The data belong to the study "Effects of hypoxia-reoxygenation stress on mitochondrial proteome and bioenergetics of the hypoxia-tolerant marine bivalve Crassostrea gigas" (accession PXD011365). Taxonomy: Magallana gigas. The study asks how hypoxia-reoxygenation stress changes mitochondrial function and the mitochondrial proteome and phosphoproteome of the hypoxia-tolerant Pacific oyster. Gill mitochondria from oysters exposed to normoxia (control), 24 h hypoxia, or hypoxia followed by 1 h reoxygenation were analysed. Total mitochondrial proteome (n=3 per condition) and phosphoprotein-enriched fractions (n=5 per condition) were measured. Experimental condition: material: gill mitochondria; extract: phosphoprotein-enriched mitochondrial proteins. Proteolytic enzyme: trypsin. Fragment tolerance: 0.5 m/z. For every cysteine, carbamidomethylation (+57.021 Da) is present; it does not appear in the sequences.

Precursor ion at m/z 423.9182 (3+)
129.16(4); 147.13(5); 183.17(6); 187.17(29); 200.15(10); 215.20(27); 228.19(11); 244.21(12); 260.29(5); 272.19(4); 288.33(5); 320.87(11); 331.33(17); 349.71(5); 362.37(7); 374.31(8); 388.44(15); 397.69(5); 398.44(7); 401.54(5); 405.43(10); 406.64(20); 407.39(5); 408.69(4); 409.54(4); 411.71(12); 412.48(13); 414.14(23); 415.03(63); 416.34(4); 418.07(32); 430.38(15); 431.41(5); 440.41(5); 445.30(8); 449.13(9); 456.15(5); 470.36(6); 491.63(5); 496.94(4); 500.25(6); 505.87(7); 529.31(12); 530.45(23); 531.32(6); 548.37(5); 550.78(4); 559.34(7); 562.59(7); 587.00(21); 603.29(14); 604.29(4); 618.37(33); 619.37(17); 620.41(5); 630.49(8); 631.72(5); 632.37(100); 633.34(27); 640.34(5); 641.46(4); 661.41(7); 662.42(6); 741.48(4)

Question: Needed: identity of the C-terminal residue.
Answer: That is lysine (K).

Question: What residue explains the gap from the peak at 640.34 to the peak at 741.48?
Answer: The two peaks differ by 101.14; this matches threonine (T), residue mass 101.05.

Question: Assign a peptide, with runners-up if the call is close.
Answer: PIKEGDTVVAIK (probable) or QERIRVNNIK (outside chance)
More than one sequence is compatible with the scan.

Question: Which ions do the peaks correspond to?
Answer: y1 +K at 147.13 | y2 +I at 260.29 | y3 +A at 331.33 | y4 +V at 430.38 | y5 +V at 529.31 | y6 +T at 630.49 | y10++ at 530.45 | y11++ +I at 587.00 | b6 at 640.34 | b6++ at 320.87 | b7 +T at 741.48 | b9++ +VV at 470.36 | b10++ +A at 505.87 | y1-H2O at 129.16 | a2 at 183.17 | p-H2O+++ at 418.07 | y4 iso1 at 431.41

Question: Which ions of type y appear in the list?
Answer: y1, y2, y3, y4, y5, y6, y10 and y11.

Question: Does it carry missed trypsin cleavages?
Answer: 1, C-terminal to K3.